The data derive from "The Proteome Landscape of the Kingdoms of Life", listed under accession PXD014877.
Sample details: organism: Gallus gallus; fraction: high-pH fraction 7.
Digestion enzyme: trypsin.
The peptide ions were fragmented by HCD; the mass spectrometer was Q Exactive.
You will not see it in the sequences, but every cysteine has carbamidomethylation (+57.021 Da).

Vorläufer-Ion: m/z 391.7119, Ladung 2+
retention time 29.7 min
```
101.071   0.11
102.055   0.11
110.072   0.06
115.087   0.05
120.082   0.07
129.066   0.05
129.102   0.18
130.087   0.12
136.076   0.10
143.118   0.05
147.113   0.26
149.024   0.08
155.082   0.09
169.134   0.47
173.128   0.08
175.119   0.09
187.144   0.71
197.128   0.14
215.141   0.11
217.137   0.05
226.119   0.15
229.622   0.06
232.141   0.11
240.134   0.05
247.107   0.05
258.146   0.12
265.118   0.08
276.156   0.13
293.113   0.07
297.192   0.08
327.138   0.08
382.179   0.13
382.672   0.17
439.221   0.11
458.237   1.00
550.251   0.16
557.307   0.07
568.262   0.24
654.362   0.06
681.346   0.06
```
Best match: AGPVPEGR 95%
Modifications: none
Calculated monoisotopic mass: 781.4083 Da
Mass error: +1.3 ppm
Source protein: Multifunctional protein CAD (CAD, A0A8V0Y085)
Taxon: Gallus gallus
Observed mass: 781.409 Da
Labelled peaks:
ion	m/z
a2	101.071
immonium E	102.055
b2	129.066
y1	175.119
b3	226.119
y4(2+)	229.622
y2	232.141
y4	458.237
y5	557.307
y6	654.362